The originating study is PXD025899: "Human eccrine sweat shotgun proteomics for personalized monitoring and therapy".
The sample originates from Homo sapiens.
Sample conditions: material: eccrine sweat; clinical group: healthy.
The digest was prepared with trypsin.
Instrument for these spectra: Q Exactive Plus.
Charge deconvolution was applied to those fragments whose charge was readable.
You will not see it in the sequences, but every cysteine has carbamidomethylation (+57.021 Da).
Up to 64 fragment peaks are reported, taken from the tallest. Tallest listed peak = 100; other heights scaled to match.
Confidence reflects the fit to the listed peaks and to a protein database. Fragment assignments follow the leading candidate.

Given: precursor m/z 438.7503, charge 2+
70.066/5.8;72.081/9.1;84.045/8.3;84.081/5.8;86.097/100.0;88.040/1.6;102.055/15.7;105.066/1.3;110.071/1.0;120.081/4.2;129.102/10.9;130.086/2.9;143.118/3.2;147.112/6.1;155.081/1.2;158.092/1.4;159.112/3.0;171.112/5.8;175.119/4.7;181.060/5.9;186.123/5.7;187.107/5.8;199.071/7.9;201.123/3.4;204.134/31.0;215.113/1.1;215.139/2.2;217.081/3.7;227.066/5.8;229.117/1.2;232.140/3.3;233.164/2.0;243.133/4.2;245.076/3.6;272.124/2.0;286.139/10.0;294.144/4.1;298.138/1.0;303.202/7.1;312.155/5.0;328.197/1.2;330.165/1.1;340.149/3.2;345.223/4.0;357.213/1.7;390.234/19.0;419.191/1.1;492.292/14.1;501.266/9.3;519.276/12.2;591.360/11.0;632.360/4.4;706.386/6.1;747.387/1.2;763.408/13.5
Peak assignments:
72.081,imm. V
86.097,imm. L/I
88.040,imm. D
120.081,imm. F
143.118,a2
158.092,y1-NH3
171.112,b2
175.119,y1
215.113,y2-NH3
232.140,y2
272.124,internal GDV
286.139,b3
328.197,y3-NH3
345.223,y3
419.191,internal GDVF
492.292,y4
591.360,y5
706.386,y6
763.408,y7
Candidate: LGDVFIGR [confident, 99%]
PTMs: none; Monoisotopic mass: 875.4865 Da; Cleavages seen: 7 of 7; Protein: Cathepsin D (CTSD, P07339); Location: 385-392; Precursor neutral mass: 875.486 Da; Peptide ends: one end was not made by the enzyme; Stretches of unproven order: none